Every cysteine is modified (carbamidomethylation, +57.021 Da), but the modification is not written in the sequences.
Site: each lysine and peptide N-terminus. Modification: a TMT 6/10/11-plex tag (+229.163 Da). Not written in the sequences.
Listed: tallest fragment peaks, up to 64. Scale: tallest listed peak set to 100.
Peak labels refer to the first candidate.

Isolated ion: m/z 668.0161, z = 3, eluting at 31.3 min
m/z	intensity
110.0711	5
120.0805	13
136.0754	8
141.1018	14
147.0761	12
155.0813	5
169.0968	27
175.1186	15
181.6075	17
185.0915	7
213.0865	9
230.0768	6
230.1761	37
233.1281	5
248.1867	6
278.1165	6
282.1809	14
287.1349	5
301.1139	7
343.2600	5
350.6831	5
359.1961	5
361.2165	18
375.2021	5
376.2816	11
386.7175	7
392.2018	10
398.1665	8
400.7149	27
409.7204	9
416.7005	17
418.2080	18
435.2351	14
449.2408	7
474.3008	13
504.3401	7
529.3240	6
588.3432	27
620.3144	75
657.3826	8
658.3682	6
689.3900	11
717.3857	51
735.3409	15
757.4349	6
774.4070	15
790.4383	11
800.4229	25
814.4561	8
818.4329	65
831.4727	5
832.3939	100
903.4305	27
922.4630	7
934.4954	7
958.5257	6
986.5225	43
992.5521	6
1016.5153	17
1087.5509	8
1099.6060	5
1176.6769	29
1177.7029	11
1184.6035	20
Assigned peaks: 175.1186 is y1, 435.2351 is y3, 620.3144 is y5, 735.3409 is y6, 832.3939 is y7, 416.7005 is y7++, 903.4305 is y8, 1016.5153 is y9, 1087.5509 is y10, 1184.6035 is y11, 588.3432 is b3, 717.3857 is b4, 818.4329 is b5, 986.5225 is b7, 1099.6060 is b8, 418.2080 is y3-NH3, 800.4229 is b5-H2O, 689.3900 is a4, 958.5257 is a7, 141.1018 is int(PA-CO), 169.0968 is int(PA), 185.0915 is int(PD-CO), 213.0865 is int(PD), 282.1809 is int(PAL), 301.1139 is int(DGQ), 398.1665 is int(PDGQ), 136.0754 is imm. Y
Match: MLNETPALAPDGQPYR - 0.99
Modifications: only the fixed ones; Molecular formula: C85[13C]4H141N22[15N]O27S; Calculated monoisotopic mass: 2001.0193 Da; Mass error: +3.6 ppm; Explained intensity: 64%; Bonds covered: 11 of 15; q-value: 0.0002; From protein: Aldose 1-epimerase (galM, P0A9C3); Position in protein: 1-16; Species: Escherichia coli; Order not shown by the fragments: M1-N3, G12-Q13, P14-Y15

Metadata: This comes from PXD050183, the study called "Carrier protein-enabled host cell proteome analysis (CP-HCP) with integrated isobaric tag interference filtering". The sample is from Escherichia coli. The sample: strain: DH5-alpha; material: cell lysate digest; medium: LB broth. Proteolytic enzyme: trypsin. Instrument: Orbitrap Fusion; fragmentation: HCD.